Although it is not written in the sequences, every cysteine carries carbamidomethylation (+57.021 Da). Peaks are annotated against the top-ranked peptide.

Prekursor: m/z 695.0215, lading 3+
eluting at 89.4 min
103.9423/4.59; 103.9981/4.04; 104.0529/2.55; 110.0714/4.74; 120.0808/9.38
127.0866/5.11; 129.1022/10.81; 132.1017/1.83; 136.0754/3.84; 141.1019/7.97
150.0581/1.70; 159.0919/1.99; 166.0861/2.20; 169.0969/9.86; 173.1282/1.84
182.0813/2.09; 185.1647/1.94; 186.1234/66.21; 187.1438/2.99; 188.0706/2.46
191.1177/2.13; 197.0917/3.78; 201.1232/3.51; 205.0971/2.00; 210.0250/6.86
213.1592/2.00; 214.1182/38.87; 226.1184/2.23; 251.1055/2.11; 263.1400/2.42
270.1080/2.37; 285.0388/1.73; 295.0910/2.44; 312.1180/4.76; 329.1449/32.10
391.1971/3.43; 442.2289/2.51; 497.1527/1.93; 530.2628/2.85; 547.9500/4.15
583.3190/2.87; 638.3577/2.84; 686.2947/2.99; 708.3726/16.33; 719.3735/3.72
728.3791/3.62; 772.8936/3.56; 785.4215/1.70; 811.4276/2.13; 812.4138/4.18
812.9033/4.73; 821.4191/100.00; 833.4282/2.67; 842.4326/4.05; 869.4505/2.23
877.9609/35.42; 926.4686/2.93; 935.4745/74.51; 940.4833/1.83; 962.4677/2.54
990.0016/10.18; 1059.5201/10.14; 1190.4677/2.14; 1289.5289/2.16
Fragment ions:
- imm. W, 159.09
- a2, 186.12
- b2-NH3, 197.09
- y1, 205.10
- b2, 214.12
- b3-NH3, 312.12
- b3, 329.14
- b4, 442.23
- y9++, 530.26
- int(PESRI), 583.32
- y12++, 708.37
- y13++, 772.89
- y14-H2O++, 812.41
- y14-NH3++, 812.90
- y14++, 821.42
- y15-NH3++, 869.45
- y15++, 877.96
- y16-H2O++, 926.47
- y16++, 935.47
- y8, 962.47
- y9, 1059.52
Peptide matches:
1) NVDLPESRIPGSNTRLEW [high, 90%]
Precursor mass error: -3.2 ppm
Cleavages seen: 8 of 17
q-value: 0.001
Protein match: Rho GTPase-activating protein 39 (ARHGAP39, Q9C0H5)
Protein positions: 13-30
Precursor neutral mass: 2082.043 Da
Cleavage: one end was not made by the enzyme

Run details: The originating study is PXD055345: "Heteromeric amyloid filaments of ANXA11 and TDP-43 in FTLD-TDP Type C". The sample was sourced from Homo sapiens. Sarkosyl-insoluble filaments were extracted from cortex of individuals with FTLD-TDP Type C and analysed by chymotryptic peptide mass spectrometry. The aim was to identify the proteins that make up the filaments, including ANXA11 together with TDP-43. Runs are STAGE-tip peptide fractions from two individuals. Experimental condition: material: prefrontal cortex, sarkosyl-insoluble filament extract; clinical group: FTLD-TDP type C; extract: sarkosyl-insoluble, chymotrypsin digest; fraction: 4. Digestion was done with chymotrypsin. Setup: Q Exactive Plus, HCD.